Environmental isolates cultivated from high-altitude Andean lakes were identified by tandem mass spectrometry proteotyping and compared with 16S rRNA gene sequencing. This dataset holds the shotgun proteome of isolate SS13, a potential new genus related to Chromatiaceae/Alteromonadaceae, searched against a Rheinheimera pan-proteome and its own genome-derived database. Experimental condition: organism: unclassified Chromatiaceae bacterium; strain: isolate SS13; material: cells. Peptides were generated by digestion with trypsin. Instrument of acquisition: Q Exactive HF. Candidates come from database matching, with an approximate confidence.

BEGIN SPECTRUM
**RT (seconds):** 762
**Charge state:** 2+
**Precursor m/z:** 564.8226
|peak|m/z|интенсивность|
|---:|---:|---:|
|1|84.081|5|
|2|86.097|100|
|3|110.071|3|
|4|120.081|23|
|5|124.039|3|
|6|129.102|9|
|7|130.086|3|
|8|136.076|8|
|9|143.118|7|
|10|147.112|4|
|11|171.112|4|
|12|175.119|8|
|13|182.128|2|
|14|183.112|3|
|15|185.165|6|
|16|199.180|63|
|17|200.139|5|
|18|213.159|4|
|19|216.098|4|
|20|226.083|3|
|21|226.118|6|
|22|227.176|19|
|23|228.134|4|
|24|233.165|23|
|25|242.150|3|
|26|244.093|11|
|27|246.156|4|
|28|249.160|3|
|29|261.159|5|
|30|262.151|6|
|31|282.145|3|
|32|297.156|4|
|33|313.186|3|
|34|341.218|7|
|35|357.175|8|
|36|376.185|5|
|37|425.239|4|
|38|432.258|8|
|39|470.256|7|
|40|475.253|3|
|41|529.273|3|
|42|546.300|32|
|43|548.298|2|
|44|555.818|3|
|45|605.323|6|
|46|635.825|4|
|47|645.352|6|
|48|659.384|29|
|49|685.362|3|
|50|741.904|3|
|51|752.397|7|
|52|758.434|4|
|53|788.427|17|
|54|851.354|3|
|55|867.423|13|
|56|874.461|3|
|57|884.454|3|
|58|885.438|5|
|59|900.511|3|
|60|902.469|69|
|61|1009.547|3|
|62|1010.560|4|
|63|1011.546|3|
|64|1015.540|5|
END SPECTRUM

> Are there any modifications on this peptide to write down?
No, there is none to report.

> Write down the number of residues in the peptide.
A total of 10 residues.

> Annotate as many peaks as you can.
86.10 -> Imm-L/I, 902.47 -> y8, 199.18 -> a2, 546.30 -> y5, 659.38 -> y6, 227.18 -> b2, 788.43 -> y7, 244.09 -> internal NE, 432.26 -> y4, 175.12 -> y1, 357.18 -> internal INE, 341.22 -> b3, 143.12 -> internal GI-CO, 470.26 -> b4, 262.15 -> y2, 885.44 -> y8-NH3, 200.14 -> internal IN-CO, 171.11 -> internal GI, 216.10 -> internal NE-CO, 228.13 -> internal IN, 884.45 -> y8-H2O, 529.27 -> y5-NH3, 226.08 -> internal NE-H2O, 555.82 -> parent-H2O 2+

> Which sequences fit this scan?
IINEINGISR
Posterior probability: 99%

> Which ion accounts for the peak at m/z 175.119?
You are looking at y1 at m/z 175.119, which corresponds to the last residue (R), charge 1+.

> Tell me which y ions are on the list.
y1, y2, y4, y5, y6, y7 and y8.

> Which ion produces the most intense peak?
The ion at m/z 86.097 is Imm-L/I, corresponding to the immonium ion of leucine or isoleucine.

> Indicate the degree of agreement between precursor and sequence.
+0.7 ppm, based on a calculated m/z of 564.8222.